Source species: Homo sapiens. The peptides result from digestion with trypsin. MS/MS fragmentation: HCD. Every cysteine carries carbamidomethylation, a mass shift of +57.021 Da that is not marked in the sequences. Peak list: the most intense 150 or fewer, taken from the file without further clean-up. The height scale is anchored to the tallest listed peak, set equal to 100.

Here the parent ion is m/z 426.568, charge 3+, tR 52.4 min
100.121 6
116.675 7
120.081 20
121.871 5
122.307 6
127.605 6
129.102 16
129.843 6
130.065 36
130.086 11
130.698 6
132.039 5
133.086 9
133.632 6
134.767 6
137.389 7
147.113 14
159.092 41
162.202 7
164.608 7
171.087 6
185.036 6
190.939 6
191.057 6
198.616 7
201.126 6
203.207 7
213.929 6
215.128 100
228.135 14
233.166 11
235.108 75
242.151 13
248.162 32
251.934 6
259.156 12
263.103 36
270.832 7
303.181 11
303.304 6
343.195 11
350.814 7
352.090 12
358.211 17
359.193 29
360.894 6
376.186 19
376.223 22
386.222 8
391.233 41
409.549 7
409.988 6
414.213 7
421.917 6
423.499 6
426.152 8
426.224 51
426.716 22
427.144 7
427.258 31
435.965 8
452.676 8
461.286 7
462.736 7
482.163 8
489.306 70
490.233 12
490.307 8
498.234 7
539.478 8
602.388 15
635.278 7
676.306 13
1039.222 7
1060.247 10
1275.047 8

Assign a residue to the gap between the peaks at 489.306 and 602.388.
It works out to 113.082, which fits leucine or isoleucine (L/I) (residue mass 113.084).

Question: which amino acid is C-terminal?
Lysine, i.e. K.

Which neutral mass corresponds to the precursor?
1276.682 Da, which is the difference m/z − 1.00728 multiplied by 3.

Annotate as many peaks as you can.
147.113 -> y1 +K, 248.162 -> y2 +T, 376.223 -> y3 +Q, 489.306 -> y4 +I, 602.388 -> y5 +L, 263.103 -> b2 +DF, 376.186 -> b3 +I, 490.233 -> b4 +N, 676.306 -> b5 +W, 129.102 -> y1-H2O, 130.086 -> y1-NH3, 358.211 -> y3-H2O, 359.193 -> y3-NH3, 386.222 -> y6-NH3²⁺, 235.108 -> a2, 228.135 -> internal-IN, 242.151 -> internal-IQ, 414.213 -> internal-INW, 120.081 -> F immonium, 159.092 -> W immonium, 490.307 -> y4+i

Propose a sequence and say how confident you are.
DFINWLIQTK (prob. 99%)

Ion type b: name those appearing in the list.
b2, b3, b4 and b5.

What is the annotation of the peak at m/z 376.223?
That's y3 at m/z 376.223, in other words the last 3 residues (QTK), charge 1+.